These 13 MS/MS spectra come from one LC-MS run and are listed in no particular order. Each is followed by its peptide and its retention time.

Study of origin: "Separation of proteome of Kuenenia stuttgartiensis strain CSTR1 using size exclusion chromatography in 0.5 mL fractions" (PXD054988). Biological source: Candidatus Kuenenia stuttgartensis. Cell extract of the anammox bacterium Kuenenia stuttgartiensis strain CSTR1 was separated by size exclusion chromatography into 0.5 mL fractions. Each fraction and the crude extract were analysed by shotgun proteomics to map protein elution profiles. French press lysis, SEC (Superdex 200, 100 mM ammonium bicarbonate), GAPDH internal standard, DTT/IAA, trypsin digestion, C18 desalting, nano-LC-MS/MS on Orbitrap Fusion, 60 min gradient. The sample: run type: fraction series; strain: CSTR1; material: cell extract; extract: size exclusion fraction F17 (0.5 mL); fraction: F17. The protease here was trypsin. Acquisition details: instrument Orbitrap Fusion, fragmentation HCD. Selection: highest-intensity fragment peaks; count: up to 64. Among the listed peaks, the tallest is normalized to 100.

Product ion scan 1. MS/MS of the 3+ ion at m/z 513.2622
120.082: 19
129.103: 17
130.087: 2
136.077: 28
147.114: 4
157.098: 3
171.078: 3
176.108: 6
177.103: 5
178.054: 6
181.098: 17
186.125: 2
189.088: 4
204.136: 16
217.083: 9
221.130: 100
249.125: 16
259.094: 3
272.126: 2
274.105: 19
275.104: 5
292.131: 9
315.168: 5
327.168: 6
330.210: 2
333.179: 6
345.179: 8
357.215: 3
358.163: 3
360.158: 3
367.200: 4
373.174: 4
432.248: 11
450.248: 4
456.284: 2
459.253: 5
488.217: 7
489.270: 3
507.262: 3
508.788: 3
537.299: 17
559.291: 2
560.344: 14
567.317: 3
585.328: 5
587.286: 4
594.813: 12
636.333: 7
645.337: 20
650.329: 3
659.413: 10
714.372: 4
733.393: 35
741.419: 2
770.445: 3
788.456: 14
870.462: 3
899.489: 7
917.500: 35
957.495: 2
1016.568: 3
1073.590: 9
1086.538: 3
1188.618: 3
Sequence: TFTDGVEEVKVEGK
How sure: 99%
Alternative assignments: none
Fragment annotation: 147.11 -> y1; 204.14 -> y2; 333.18 -> y3; 432.25 -> y4; 560.34 -> y5; 659.41 -> y6; 330.21 -> y6++; 788.46 -> y7; 917.50 -> y8; 459.25 -> y8++; 1016.57 -> y9; 508.79 -> y9++; 1073.59 -> y10; 537.30 -> y10++; 1188.62 -> y11; 594.81 -> y11++; 645.34 -> y12++; 249.13 -> b2; 129.10 -> y1-H2O; 130.09 -> y1-NH3; 186.13 -> y2-H2O; 315.17 -> y3-H2O; 770.45 -> y7-H2O; 899.49 -> y8-H2O; 450.25 -> y8-H2O++; 636.33 -> y12-H2O++; 221.13 -> a2; 507.26 -> prec-H2O+++; 157.10 -> int GV; 189.09 -> int TD-CO; 217.08 -> int TD; 259.09 -> int EE; 272.13 -> int DGV; 274.11 -> int TDG; 357.22 -> int EVK; 358.16 -> int VEE; 373.17 -> int TDGV; 456.28 -> int EVKV; 120.08 -> imm. F
RT: 19.2 min

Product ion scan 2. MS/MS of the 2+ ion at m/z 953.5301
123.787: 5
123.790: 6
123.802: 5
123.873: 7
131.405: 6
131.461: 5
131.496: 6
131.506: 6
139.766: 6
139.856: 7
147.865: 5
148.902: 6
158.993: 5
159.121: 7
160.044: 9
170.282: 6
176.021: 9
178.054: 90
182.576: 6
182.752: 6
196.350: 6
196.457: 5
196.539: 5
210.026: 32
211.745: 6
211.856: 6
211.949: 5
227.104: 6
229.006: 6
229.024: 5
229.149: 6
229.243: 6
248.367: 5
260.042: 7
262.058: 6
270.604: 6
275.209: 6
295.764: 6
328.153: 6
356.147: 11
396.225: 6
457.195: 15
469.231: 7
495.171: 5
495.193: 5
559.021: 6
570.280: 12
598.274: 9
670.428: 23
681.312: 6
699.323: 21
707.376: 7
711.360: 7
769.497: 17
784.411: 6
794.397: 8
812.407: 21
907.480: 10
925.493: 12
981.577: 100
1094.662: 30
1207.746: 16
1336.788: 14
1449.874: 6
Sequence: TPEELELLPDVPNAIKK
How sure: 99%
Alternative assignments: none
Fragment annotation: 275.21 -> y2; 670.43 -> y6; 769.50 -> y7; 981.58 -> y9; 1094.66 -> y10; 1207.75 -> y11; 1336.79 -> y12; 1449.87 -> y13; 328.15 -> b3; 457.20 -> b4; 570.28 -> b5; 699.32 -> b6; 812.41 -> b7; 925.49 -> b8; 681.31 -> b6-H2O; 794.40 -> b7-H2O; 907.48 -> b8-H2O; 784.41 -> a7; 227.10 -> int PE; 356.15 -> int PEE; 396.23 -> int PNAI; 469.23 -> int PEEL; 598.27 -> int PEELE; 711.36 -> int PEELEL
RT: 26.8 min

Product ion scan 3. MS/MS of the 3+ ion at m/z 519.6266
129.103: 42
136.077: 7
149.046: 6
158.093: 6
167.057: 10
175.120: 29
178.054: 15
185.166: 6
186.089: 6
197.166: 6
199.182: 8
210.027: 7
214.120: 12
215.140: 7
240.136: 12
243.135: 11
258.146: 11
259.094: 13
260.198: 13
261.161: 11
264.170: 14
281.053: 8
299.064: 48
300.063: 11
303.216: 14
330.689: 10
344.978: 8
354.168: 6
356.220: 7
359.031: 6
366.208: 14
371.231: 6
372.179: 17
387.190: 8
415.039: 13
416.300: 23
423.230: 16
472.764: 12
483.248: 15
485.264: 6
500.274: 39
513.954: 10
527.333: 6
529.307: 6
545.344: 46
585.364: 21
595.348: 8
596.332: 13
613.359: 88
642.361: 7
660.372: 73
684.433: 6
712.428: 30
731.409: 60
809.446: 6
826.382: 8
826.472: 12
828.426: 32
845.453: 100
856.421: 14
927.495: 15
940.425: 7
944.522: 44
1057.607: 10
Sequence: KEELIVNADEIKR
How sure: 99%
Alternative assignments: none
Fragment annotation: 175.12 -> y1; 303.22 -> y2; 416.30 -> y3; 545.34 -> y4; 660.37 -> y5; 330.69 -> y5++; 731.41 -> y6; 366.21 -> y6++; 845.45 -> y7; 423.23 -> y7++; 944.52 -> y8; 472.76 -> y8++; 1057.61 -> y9; 529.31 -> y9++; 258.15 -> b2; 387.19 -> b3; 500.27 -> b4; 613.36 -> b5; 712.43 -> b6; 826.47 -> b7; 158.09 -> y1-NH3; 527.33 -> y4-H2O; 264.17 -> y4-H2O++; 642.36 -> y5-H2O; 828.43 -> y7-NH3; 927.50 -> y8-NH3; 240.14 -> b2-H2O; 483.25 -> b4-NH3; 595.35 -> b5-H2O; 596.33 -> b5-NH3; 809.45 -> b7-NH3; 585.36 -> a5; 684.43 -> a6; 513.95 -> prec-NH3+++; 186.09 -> int NA; 214.12 -> int VN; 215.14 -> int EL-CO; 243.14 -> int EL; 259.09 -> int EE; 354.17 -> int EEL-H2O; 356.22 -> int ELI; 371.23 -> int EIK; 372.18 -> int EEL; 485.26 -> int EELI
RT: 18.8 min

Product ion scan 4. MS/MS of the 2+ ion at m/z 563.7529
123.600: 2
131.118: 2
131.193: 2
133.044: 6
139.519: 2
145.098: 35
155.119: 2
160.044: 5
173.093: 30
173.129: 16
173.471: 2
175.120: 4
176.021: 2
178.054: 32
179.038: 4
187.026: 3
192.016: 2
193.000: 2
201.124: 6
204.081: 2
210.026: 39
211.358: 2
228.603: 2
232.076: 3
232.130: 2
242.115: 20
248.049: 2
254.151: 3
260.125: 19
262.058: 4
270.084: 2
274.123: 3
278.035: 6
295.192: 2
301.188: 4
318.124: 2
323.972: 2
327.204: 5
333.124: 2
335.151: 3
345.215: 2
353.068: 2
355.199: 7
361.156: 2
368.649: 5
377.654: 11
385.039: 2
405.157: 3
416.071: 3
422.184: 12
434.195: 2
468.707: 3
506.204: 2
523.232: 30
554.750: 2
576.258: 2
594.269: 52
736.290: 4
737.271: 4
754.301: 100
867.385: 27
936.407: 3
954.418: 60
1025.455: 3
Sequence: TASLC(cam)ATSC(cam)R
How sure: 99%
Alternative assignments: none
Fragment annotation: 175.12 -> y1; 335.15 -> y2; 422.18 -> y3; 523.23 -> y4; 594.27 -> y5; 754.30 -> y6; 377.65 -> y6++; 867.39 -> y7; 434.20 -> y7++; 954.42 -> y8; 1025.46 -> y9; 173.09 -> b2; 260.13 -> b3; 318.12 -> y2-NH3; 405.16 -> y3-NH3; 506.20 -> y4-NH3; 576.26 -> y5-H2O; 736.29 -> y6-H2O; 737.27 -> y6-NH3; 368.65 -> y6-H2O++; 936.41 -> y8-H2O; 468.71 -> y8-H2O++; 242.12 -> b3-H2O; 355.20 -> b4-H2O; 145.10 -> a2; 232.13 -> a3; 554.75 -> prec-H2O++; 173.13 -> int SL-CO; 201.12 -> int SL; 204.08 -> int C(cam)A-CO; 232.08 -> int C(cam)A; 274.12 -> int LC(cam); 333.12 -> int C(cam)AT; 361.16 -> int SLC(cam); 133.04 -> imm. C(cam)
RT: 13.6 min

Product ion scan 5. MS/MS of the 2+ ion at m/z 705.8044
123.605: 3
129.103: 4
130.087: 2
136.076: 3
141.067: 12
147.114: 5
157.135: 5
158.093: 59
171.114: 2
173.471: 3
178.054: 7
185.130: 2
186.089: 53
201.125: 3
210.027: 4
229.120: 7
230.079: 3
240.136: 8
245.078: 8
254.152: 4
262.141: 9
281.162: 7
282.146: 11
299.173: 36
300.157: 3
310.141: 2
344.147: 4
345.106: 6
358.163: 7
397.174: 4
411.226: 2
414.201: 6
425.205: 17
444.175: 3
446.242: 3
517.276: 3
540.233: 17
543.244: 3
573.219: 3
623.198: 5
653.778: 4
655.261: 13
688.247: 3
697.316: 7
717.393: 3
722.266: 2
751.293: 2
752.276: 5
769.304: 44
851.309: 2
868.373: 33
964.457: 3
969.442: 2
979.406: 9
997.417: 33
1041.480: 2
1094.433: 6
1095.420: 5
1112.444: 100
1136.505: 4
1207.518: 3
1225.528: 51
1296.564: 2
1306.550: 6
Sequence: NALDEVNDDYDK
How sure: 99%
Alternative assignments: none
Fragment annotation: 147.11 -> y1; 262.14 -> y2; 425.21 -> y3; 540.23 -> y4; 655.26 -> y5; 769.30 -> y6; 868.37 -> y7; 997.42 -> y8; 1112.44 -> y9; 1225.53 -> y10; 1296.56 -> y11; 186.09 -> b2; 299.17 -> b3; 414.20 -> b4; 543.24 -> b5; 129.10 -> y1-H2O; 130.09 -> y1-NH3; 751.29 -> y6-H2O; 752.28 -> y6-NH3; 979.41 -> y8-H2O; 1094.43 -> y9-H2O; 1095.42 -> y9-NH3; 1207.52 -> y10-H2O; 281.16 -> b3-H2O; 282.15 -> b3-NH3; 397.17 -> b4-NH3; 158.09 -> a2; 157.14 -> int AL-CO; 185.13 -> int AL; 201.13 -> int LD-CO; 229.12 -> int LD; 230.08 -> int ND; 245.08 -> int DE; 300.16 -> int ALD; 344.15 -> int DEV; 345.11 -> int NDD; 358.16 -> int LDE; 444.18 -> int VNDD; 136.08 -> imm. Y
RT: 19.9 min

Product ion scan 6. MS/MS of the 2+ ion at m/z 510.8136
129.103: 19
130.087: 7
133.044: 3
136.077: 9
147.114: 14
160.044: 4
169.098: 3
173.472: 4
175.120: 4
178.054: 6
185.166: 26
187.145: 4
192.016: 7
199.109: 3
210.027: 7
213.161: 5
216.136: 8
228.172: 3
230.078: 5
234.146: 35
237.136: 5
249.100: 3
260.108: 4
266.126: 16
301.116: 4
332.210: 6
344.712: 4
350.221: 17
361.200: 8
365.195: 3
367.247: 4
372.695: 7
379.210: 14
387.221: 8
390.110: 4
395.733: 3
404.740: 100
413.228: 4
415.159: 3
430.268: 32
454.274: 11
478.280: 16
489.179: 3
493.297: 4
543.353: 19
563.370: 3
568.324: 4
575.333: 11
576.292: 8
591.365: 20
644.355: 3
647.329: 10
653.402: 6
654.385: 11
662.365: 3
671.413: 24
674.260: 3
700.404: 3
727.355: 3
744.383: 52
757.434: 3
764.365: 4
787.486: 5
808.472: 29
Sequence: LVHQLPVSK
How sure: 99%
Alternative assignments: none
Fragment annotation: 147.11 -> y1; 234.15 -> y2; 430.27 -> y4; 543.35 -> y5; 671.41 -> y6; 808.47 -> y7; 404.74 -> y7++; 454.27 -> y8++; 213.16 -> b2; 350.22 -> b3; 478.28 -> b4; 591.37 -> b5; 344.71 -> b6++; 787.49 -> b7; 129.10 -> y1-H2O; 130.09 -> y1-NH3; 216.14 -> y2-H2O; 653.40 -> y6-H2O; 654.39 -> y6-NH3; 395.73 -> y7-H2O++; 332.21 -> b3-H2O; 185.17 -> a2; 563.37 -> a5; 237.14 -> int VH; 266.13 -> int HQ; 365.20 -> int VHQ; 379.21 -> int HQL
Probably co-isolated: VC(cam)NDANIPAYHTR/3 at m/z 510.91, with 175.12 -> y1; 260.11 -> b2; 413.23 -> y3; 489.18 -> b4; 576.29 -> y4; 647.33 -> y5; 674.26 -> b6; 744.38 -> y6
RT: 16.4 min

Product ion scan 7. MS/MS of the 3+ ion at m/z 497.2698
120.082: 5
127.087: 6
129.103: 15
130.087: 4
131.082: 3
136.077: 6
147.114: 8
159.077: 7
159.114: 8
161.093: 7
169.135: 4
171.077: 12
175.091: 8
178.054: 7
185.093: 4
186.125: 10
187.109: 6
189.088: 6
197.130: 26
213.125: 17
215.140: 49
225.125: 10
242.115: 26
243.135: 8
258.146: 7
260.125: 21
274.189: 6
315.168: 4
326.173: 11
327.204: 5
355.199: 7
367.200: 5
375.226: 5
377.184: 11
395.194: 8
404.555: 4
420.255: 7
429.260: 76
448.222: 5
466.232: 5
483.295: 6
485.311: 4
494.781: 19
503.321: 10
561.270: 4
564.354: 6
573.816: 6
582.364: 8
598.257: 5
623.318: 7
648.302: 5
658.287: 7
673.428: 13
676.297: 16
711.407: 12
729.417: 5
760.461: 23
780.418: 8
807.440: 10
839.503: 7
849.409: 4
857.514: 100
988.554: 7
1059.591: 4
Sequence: ELTSAMPSGIKVEK
How sure: 99%
Alternative assignments: none
Fragment annotation: 147.11 -> y1; 375.23 -> y3; 503.32 -> y4; 673.43 -> y6; 760.46 -> y7; 857.51 -> y8; 429.26 -> y8++; 988.55 -> y9; 494.78 -> y9++; 1059.59 -> y10; 573.82 -> y11++; 243.14 -> b2; 129.10 -> y1-H2O; 130.09 -> y1-NH3; 258.15 -> y2-H2O; 485.31 -> y4-H2O; 839.50 -> y8-H2O; 420.26 -> y8-H2O++; 225.13 -> b2-H2O; 326.17 -> b3-H2O; 215.14 -> a2; 131.08 -> int SA-CO; 159.08 -> int SA; 161.09 -> int TS-CO; 171.08 -> int TS-H2O; 185.09 -> int PS; 189.09 -> int TS; 242.12 -> int PSG; 260.13 -> int TSA; 355.20 -> int PSGI; 483.30 -> int PSGIK; 582.36 -> int PSGIKV
RT: 19.8 min

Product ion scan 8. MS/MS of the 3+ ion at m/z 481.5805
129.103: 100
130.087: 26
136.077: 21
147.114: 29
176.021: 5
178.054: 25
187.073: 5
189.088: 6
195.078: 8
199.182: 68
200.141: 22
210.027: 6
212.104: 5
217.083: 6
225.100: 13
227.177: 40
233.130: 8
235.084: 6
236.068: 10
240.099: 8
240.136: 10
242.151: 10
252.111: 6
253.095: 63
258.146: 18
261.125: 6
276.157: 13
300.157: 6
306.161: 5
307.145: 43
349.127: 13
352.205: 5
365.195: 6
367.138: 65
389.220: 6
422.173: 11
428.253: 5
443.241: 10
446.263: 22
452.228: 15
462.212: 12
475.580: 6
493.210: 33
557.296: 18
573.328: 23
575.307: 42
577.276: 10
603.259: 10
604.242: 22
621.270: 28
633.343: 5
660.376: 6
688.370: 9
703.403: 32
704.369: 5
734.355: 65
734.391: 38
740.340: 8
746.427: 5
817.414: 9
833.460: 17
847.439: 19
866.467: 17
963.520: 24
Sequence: DHNIPYKEGLEK
How sure: 99%
Alternative assignments: none
Fragment annotation: 147.11 -> y1; 276.16 -> y2; 446.26 -> y4; 575.31 -> y5; 703.40 -> y6; 352.21 -> y6++; 866.47 -> y7; 963.52 -> y8; 443.24 -> y11+++; 253.10 -> b2; 367.14 -> b3; 577.28 -> b5; 740.34 -> b6; 129.10 -> y1-H2O; 130.09 -> y1-NH3; 258.15 -> y2-H2O; 428.25 -> y4-H2O; 557.30 -> y5-H2O; 235.08 -> b2-H2O; 349.13 -> b3-H2O; 462.21 -> b4-H2O; 225.10 -> a2; 475.58 -> prec-H2O+++; 300.16 -> int EGL; 365.20 -> int HNI; 389.22 -> int PYK; 688.37 -> int PYKEGL; 136.08 -> imm. Y
RT: 17.3 min

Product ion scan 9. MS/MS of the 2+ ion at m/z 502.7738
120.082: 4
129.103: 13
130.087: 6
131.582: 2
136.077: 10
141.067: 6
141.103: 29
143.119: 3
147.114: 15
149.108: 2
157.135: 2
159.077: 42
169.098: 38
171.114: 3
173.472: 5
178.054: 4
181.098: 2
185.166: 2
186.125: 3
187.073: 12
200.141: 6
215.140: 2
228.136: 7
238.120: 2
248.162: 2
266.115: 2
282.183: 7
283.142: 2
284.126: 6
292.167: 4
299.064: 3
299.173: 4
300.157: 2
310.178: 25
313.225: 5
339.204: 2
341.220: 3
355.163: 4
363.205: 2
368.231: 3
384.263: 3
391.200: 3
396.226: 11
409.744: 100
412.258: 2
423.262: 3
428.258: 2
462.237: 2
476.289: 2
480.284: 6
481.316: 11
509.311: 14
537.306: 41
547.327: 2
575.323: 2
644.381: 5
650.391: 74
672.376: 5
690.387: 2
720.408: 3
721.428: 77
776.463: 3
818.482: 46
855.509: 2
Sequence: DAPALGGIYK
How sure: 99%
Alternative assignments: none
Fragment annotation: 147.11 -> y1; 310.18 -> y2; 423.26 -> y3; 480.28 -> y4; 537.31 -> y5; 650.39 -> y6; 721.43 -> y7; 818.48 -> y8; 409.74 -> y8++; 187.07 -> b2; 284.13 -> b3; 355.16 -> b4; 129.10 -> y1-H2O; 130.09 -> y1-NH3; 292.17 -> y2-H2O; 266.12 -> b3-H2O; 159.08 -> a2; 141.10 -> int AP-CO; 143.12 -> int LG-CO; 169.10 -> int AP; 171.11 -> int LG; 228.14 -> int LGG; 282.18 -> int PAL; 299.17 -> int ALGG; 339.20 -> int PALG; 341.22 -> int LGGI; 391.20 -> int GGIY; 396.23 -> int PALGG; 509.31 -> int PALGGI; 136.08 -> imm. Y
RT: 21.8 min

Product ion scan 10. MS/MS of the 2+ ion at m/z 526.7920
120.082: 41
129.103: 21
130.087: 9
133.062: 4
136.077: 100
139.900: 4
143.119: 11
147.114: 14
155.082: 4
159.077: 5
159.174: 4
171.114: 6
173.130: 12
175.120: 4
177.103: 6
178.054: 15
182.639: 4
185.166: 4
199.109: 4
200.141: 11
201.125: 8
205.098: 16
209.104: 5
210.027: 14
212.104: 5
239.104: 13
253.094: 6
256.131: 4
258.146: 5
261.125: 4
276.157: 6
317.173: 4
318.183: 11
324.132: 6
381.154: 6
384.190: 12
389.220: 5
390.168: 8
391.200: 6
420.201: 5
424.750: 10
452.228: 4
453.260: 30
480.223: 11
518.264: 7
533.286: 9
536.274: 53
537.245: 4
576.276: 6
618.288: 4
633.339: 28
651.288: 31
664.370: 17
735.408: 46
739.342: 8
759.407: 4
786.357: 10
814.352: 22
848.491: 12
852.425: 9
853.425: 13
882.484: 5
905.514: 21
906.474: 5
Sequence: FGIAKPYEK
How sure: 99%
Alternative assignments: none
Fragment annotation: 147.11 -> y1; 276.16 -> y2; 536.27 -> y4; 664.37 -> y5; 735.41 -> y6; 848.49 -> y7; 424.75 -> y7++; 905.51 -> y8; 453.26 -> y8++; 205.10 -> b2; 318.18 -> b3; 389.22 -> b4; 906.47 -> b8; 129.10 -> y1-H2O; 130.09 -> y1-NH3; 258.15 -> y2-H2O; 518.26 -> y4-H2O; 177.10 -> a2; 143.12 -> int GI-CO; 171.11 -> int GI; 200.14 -> int AK; 261.13 -> int PY; 390.17 -> int PYE; 120.08 -> imm. F; 136.08 -> imm. Y
RT: 17.5 min

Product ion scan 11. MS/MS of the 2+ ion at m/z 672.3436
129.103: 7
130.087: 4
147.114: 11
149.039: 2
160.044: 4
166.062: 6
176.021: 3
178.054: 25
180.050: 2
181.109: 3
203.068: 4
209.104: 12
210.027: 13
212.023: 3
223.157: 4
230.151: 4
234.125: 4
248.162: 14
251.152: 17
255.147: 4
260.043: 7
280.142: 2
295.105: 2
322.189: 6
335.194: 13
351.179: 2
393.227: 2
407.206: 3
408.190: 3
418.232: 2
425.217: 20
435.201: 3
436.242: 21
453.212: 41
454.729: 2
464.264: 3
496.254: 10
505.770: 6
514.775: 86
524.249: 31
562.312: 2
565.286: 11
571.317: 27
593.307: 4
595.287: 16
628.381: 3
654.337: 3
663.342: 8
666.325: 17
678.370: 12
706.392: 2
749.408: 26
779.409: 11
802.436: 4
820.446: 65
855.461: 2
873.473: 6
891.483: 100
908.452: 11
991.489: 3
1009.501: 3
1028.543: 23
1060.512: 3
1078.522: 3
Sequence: SDIHAAALETSTK
How sure: 99%
Alternative assignments: none
Fragment annotation: 147.11 -> y1; 248.16 -> y2; 335.19 -> y3; 436.24 -> y4; 565.29 -> y5; 678.37 -> y6; 749.41 -> y7; 820.45 -> y8; 891.48 -> y9; 1028.54 -> y10; 514.78 -> y10++; 571.32 -> y11++; 203.07 -> b2; 453.21 -> b4; 524.25 -> b5; 595.29 -> b6; 666.33 -> b7; 779.41 -> b8; 908.45 -> b9; 454.73 -> b9++; 1009.50 -> b10; 129.10 -> y1-H2O; 130.09 -> y1-NH3; 230.15 -> y2-H2O; 418.23 -> y4-H2O; 802.44 -> y8-H2O; 873.47 -> y9-H2O; 505.77 -> y10-H2O++; 562.31 -> y11-H2O++; 435.20 -> b4-H2O; 991.49 -> b10-H2O; 1078.52 -> b11-H2O; 425.22 -> a4; 496.25 -> a5; 663.34 -> prec-H2O++; 181.11 -> int HA-CO; 209.10 -> int HA; 223.16 -> int IH-CO; 251.15 -> int IH; 280.14 -> int HAA; 322.19 -> int IHA; 351.18 -> int HAAA; 393.23 -> int IHAA
RT: 15.7 min

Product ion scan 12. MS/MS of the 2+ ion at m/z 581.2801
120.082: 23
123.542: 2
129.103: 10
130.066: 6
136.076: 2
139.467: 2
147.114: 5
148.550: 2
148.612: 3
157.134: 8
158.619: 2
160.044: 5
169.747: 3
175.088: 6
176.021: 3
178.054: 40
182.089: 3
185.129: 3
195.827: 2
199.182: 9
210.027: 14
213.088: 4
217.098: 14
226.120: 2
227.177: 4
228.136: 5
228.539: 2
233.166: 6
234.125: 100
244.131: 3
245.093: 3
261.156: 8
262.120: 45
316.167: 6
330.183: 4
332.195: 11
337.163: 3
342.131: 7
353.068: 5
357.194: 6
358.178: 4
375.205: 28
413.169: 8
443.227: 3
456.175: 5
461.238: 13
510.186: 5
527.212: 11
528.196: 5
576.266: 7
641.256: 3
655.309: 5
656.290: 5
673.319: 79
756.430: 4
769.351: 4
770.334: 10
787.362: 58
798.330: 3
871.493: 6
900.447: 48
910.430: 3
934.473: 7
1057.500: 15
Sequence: NFINPDEANK
How sure: 99%
Alternative assignments: none
Fragment annotation: 147.11 -> y1; 261.16 -> y2; 332.20 -> y3; 461.24 -> y4; 576.27 -> y5; 673.32 -> y6; 337.16 -> y6++; 787.36 -> y7; 900.45 -> y8; 262.12 -> b2; 375.21 -> b3; 129.10 -> y1-H2O; 244.13 -> y2-NH3; 443.23 -> y4-H2O; 655.31 -> y6-H2O; 656.29 -> y6-NH3; 769.35 -> y7-H2O; 770.33 -> y7-NH3; 245.09 -> b2-NH3; 357.19 -> b3-H2O; 358.18 -> b3-NH3; 234.13 -> a2; 213.09 -> int PD; 228.14 -> int IN; 342.13 -> int PDE; 413.17 -> int PDEA; 456.18 -> int NPDE; 527.21 -> int PDEAN; 120.08 -> imm. F
RT: 17.9 min

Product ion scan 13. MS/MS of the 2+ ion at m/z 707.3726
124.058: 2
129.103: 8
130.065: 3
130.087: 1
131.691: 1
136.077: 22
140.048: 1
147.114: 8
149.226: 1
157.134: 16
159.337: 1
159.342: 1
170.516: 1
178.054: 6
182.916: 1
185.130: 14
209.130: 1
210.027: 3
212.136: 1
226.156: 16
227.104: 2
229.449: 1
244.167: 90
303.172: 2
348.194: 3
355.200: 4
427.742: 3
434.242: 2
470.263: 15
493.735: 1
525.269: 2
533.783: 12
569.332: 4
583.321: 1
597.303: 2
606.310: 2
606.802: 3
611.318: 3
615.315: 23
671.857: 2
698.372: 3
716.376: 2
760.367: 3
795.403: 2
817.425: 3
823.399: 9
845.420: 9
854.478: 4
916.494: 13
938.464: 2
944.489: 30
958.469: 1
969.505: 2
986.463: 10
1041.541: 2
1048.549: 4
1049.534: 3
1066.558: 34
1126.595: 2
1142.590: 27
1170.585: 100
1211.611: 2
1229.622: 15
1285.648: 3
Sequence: AIYPDREVPEPK
How sure: 99%
Alternative assignments: none
Fragment annotation: 147.11 -> y1; 244.17 -> y2; 470.26 -> y4; 569.33 -> y5; 698.37 -> y6; 854.48 -> y7; 427.74 -> y7++; 969.51 -> y8; 1066.56 -> y9; 533.78 -> y9++; 1229.62 -> y10; 615.32 -> y10++; 671.86 -> y11++; 185.13 -> b2; 348.19 -> b3; 716.38 -> b6; 845.42 -> b7; 944.49 -> b8; 1041.54 -> b9; 1170.59 -> b10; 129.10 -> y1-H2O; 130.09 -> y1-NH3; 226.16 -> y2-H2O; 355.20 -> y3-H2O; 1048.55 -> y9-H2O; 1049.53 -> y9-NH3; 525.27 -> y9-NH3++; 1211.61 -> y10-H2O; 606.31 -> y10-H2O++; 606.80 -> y10-NH3++; 157.13 -> a2; 817.43 -> a7; 916.49 -> a8; 1142.59 -> a10; 227.10 -> int PE; 597.30 -> int PDREV; 136.08 -> imm. Y
RT: 17.7 min